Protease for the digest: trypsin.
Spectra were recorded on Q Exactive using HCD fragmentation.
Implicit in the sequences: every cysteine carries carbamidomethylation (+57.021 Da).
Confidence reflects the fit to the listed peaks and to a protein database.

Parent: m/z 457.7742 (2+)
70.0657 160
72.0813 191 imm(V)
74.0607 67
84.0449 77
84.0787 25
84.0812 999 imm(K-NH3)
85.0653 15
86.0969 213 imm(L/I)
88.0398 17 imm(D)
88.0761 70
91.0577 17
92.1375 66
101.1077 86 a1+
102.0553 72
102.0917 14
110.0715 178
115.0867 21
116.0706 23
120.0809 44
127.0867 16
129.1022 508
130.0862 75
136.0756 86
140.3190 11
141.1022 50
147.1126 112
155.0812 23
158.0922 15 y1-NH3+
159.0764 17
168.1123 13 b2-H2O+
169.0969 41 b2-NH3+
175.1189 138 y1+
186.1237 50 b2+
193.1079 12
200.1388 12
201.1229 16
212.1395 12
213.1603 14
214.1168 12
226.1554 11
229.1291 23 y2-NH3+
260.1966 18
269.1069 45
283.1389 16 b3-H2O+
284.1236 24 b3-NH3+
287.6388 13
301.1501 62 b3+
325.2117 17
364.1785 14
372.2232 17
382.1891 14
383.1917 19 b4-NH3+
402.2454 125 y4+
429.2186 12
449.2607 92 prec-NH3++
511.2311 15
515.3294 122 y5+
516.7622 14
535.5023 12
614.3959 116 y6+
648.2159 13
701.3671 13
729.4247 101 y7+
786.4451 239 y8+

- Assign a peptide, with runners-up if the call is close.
  KGDVLGVAR, very strong, 99%

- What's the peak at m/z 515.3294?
  The ion y5+ gives the peak at m/z 515.3294; it corresponds to the last 5 residues (LGVAR), charge 1+.

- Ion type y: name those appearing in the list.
  y1, y4, y5, y6, y7 and y8.

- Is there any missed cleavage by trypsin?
  The missed-cleavage count is 1, with no cut after K1.